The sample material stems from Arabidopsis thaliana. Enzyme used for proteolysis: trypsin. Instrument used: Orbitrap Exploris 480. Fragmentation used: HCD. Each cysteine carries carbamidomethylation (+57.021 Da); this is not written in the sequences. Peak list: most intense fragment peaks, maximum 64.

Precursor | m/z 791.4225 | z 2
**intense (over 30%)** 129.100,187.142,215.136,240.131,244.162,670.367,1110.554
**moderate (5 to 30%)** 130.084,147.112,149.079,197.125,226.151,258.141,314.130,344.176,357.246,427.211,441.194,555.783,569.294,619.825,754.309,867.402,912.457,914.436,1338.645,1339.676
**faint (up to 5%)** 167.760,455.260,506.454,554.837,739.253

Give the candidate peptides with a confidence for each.
#1 TIEKPVEDPSELPK [almost certain]

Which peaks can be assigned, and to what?
147.11 → y(1)
244.16 → y(2)
357.25 → y(3)
670.37 → y(6)
914.44 → y(8)
1110.55 → y(10)
555.78 → y(10)^2+
619.83 → y(11)^2+
215.14 → b(2)
344.18 → b(3)
912.46 → b(8)
1338.65 → b(12)
129.10 → y(1)-18
130.08 → y(1)-17
226.15 → y(2)-18
197.13 → b(2)-18
187.14 → a(2)
240.13 → internal EK-18
258.14 → internal EK
314.13 → internal PSE
427.21 → internal PSEL
441.19 → internal PVED

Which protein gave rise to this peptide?
Glutamine synthetase, chloroplastic/mitochondrial (GLN2, Q43127), residues 97 to 110 (shared; other genes: 2).

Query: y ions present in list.
y1, y2, y3, y6, y8, y10 and y11.